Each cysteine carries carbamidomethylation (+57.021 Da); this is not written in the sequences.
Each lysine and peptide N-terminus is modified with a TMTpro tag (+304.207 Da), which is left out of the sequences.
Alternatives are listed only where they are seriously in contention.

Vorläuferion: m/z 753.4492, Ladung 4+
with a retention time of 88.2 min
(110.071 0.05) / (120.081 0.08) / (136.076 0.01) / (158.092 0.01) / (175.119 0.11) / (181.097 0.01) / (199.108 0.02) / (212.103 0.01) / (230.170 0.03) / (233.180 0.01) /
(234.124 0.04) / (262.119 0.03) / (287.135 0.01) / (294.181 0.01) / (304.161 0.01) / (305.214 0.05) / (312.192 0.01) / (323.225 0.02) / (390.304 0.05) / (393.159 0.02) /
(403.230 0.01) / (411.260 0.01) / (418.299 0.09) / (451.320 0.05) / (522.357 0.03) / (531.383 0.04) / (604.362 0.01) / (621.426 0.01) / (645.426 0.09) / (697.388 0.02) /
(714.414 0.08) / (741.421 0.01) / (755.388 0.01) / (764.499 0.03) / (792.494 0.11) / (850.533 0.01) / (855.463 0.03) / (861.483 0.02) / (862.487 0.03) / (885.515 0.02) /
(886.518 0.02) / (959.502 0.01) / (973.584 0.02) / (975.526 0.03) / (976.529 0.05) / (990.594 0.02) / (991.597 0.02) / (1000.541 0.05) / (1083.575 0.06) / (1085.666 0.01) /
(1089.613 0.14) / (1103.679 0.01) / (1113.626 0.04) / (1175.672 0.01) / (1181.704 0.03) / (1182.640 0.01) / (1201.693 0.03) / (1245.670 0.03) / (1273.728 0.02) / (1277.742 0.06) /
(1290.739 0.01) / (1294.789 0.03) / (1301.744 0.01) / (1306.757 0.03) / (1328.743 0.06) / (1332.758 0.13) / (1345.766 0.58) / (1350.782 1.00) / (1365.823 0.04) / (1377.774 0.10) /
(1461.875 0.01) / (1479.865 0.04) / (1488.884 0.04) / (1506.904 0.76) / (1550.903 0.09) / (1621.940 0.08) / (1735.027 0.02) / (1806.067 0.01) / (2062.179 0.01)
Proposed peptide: SKLEDIANAALAANAVTQVAK
Confidence: 90%
Other candidates: none
Explained intensity: 10%
Backbone bonds with an ion: 13 of 20
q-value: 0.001
From protein: Sec1 family domain-containing protein 1 (Scfd1, Q62991)
Protein positions: 120-140
Organism: Rattus norvegicus
Order not shown by the fragments: S1-D5, A13-A15, T17-Q18
Fragment annotation:
m/z 451.320: y1 +K
m/z 522.357: y2 +A
m/z 621.426: y3 +V
m/z 850.533: y5 +TQ
m/z 1181.704: b5
m/z 1294.789: b6 +I
m/z 1365.823: b7 +A
m/z 1479.865: b8 +N
m/z 1550.903: b9 +A
m/z 1621.940: b10 +A
m/z 1735.027: b11 +L
m/z 1806.067: b12 +A
m/z 2062.179: b15 +ANA
m/z 305.214: whole tag

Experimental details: Source species: Rattus norvegicus. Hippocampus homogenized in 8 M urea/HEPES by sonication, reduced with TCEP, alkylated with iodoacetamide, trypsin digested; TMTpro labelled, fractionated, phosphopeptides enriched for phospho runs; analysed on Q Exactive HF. Experimental condition: material: hippocampus; time: young adult (8 weeks old at start); tmt mix: ethanol gavage and water gavage rats; fraction: 17. Proteins were digested with trypsin. Instrument for these spectra: Q Exactive HF.